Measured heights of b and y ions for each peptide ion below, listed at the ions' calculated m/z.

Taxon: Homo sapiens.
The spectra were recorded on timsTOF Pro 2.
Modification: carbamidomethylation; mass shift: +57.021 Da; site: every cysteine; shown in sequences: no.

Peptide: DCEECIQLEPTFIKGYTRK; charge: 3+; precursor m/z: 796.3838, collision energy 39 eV
276.065 51 b2
405.107 26 b3
433.266 17 y7^2
534.150 50 b4
605.851 77 y10^2
670.372 61 y11^2
694.181 37 b5
726.914 62 y12^2
752.441 47 y6
790.943 34 y13^2
807.265 63 b6
847.485 38 y14^2
865.525 56 y7
927.501 36 y15^2
935.323 24 b7
992.022 100 y16^2
1012.594 44 y8
1048.407 20 b8
1056.543 31 y17^2
1113.641 19 y9
1177.450 21 b9
1210.694 34 y10
1339.737 28 y11

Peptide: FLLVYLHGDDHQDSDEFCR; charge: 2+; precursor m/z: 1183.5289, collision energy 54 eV
261.160 67 b2
374.244 100 b3
611.261 54 y4
636.376 80 b5
813.320 94 y6
1058.567 91 b9
1173.594 66 b10
1193.464 12 y9
1480.539 82 y12

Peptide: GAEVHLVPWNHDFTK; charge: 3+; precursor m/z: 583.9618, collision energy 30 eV
395.229 37 y3
494.236 41 b5
510.256 4 y4
522.749 49 y8^2
572.283 35 y9^2
607.320 21 b6
628.825 35 y10^2
647.315 38 y5
697.354 32 y11^2
706.388 38 b7
746.888 37 y12^2
761.358 31 y6
802.386 16 b14^2
803.441 21 b8
811.410 100 y13^2
947.437 31 y7
989.520 21 b9
1044.490 31 y8
1143.558 62 y9
1256.642 21 y10

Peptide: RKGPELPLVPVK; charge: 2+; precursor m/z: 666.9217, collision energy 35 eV
246.181 34 y2
343.234 58 y3
442.302 34 y4
568.320 38 b5
652.439 28 y6
681.404 61 b6
765.523 25 y7
891.541 45 b8
990.609 100 b9
991.619 59 y9
1186.731 12 b11

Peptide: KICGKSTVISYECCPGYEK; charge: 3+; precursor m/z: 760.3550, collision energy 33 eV
437.744 79 b8^2
439.219 36 y3
457.181 62 y7^2
496.240 39 y4
537.802 52 b10^2
593.293 53 y5
603.234 66 y9^2
619.334 36 b11^2
646.750 46 y10^2
674.365 28 b6
683.855 42 b12^2
703.292 64 y11^2
753.324 41 y6
763.871 44 b13^2
775.413 21 b7
874.482 68 b8
913.354 48 y7
987.566 36 b9
1042.397 100 y8
1066.976 6 b18^2
1074.598 48 b10
1205.460 34 y9
1237.661 52 b11
1292.492 60 y10
1405.576 17 y11

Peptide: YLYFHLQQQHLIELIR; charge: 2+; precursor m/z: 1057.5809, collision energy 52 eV
440.218 76 b3
530.330 79 y4
643.414 76 y5
724.345 89 b5
837.429 44 b6
893.557 100 y7
965.488 45 b7
1021.615 53 y8
1093.547 52 b8
1149.674 68 y9
1277.732 41 y10
1390.817 70 y11
1527.875 50 y12

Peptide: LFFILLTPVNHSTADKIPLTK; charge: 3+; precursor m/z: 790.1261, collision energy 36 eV
261.160 54 b2
408.228 72 b3
458.297 82 y4
521.312 60 b4
634.396 55 b5
699.476 82 y6
747.480 49 b6
760.925 27 y14^2
811.449 100 y15^2
814.503 32 y7
848.528 49 b7
867.991 82 y16^2
924.533 50 y17^2
981.075 65 y18^2
986.588 47 y9
1054.609 46 y19^2
1324.722 33 y12

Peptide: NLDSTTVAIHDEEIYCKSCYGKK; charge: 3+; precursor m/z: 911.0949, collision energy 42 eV
343.161 72 b3
430.193 20 b4
531.241 56 b5
584.286 46 b11^2
597.276 56 y9^2
632.289 57 b6
655.323 73 y5
713.328 73 b13^2
802.394 70 b8
908.903 88 y14^2
965.445 92 y15^2
1000.964 54 y16^2
1030.481 52 y8
1050.498 33 y17^2
1052.537 19 b10
1101.022 69 y18^2
1151.546 62 y19^2
1193.544 35 y9
1195.062 100 y20^2
1200.528 8 b20^2
1252.575 69 y21^2

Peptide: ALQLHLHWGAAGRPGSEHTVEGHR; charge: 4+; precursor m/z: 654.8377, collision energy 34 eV
369.199 8 y3
498.242 39 y4
554.760 46 y10^2
563.330 68 b5
597.310 35 y5
603.286 32 y11^2
628.338 89 b12^2
676.414 46 b6
681.337 100 y12^2
698.358 50 y6
780.885 89 y15^2
809.396 55 y16^2
813.473 72 b7
835.417 35 y7
902.435 53 y17^2
959.993 86 b18^2
970.965 61 y18^2

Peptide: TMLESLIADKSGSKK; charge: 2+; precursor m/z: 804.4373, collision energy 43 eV
346.180 73 b3
475.222 56 b4
634.388 56 y6
675.338 80 b6
749.415 100 y7
788.422 74 b7
820.452 69 y8
933.536 91 y9
1046.620 66 y10
1133.652 32 y11
1262.695 85 y12
1375.779 11 y13